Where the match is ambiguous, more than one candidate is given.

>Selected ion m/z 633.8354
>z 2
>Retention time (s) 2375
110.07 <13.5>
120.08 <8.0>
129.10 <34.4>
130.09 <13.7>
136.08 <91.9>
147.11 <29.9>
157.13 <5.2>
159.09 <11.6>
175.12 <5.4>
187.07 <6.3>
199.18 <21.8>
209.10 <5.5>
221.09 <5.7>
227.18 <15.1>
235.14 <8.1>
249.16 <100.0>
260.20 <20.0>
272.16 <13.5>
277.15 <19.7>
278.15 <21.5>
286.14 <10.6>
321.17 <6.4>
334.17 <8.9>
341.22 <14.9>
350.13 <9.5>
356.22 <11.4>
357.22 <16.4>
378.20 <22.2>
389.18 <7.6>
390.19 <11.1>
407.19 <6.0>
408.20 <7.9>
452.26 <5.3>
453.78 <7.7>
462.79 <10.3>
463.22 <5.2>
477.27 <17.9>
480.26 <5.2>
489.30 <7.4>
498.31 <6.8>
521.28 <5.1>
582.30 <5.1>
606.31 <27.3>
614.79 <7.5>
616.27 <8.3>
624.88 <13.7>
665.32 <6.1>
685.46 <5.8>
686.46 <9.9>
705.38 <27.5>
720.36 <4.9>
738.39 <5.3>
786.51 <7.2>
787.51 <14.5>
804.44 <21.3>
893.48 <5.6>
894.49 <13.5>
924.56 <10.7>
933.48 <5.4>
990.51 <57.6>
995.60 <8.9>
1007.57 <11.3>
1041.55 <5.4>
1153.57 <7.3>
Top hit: LYGEVVEVGSSK
Est. probability: 99%
PTMs: none
Theoretical neutral mass: 1265.6503 Da
Cleavages seen: 10 of 11
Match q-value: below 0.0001
Assignments:
y1-H2O 129.10
y1-NH3 130.09
Y immonium 136.08
y1 147.11
internal-GE 187.07
internal-YG 221.09
a2 249.16
b2 277.15
internal-GEV 286.14
y3 321.17
b3 334.17
internal-YGE 350.13
y4 378.20
b4 463.22
y5 477.27
y6 606.31
y7 705.38
y8 804.44
y9 933.48
y10 990.51
y11 1153.57

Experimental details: Material from Maribacter sp. MAR_2009_72 was analysed. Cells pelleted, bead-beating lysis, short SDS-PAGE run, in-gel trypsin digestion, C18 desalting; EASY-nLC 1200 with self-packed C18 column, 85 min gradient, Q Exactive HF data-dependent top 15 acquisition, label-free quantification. Experimental condition: strain: MAR_2009_72 (DSM 29384); material: cells; medium: HaHa_100V with 0.3 g/L casamino acids; treatment: galactose; dose: 2 g/L; time: harvest at OD600 0.25. The sample was digested using trypsin. The mass spectrometer used was Q Exactive HF, with HCD as the fragmentation method.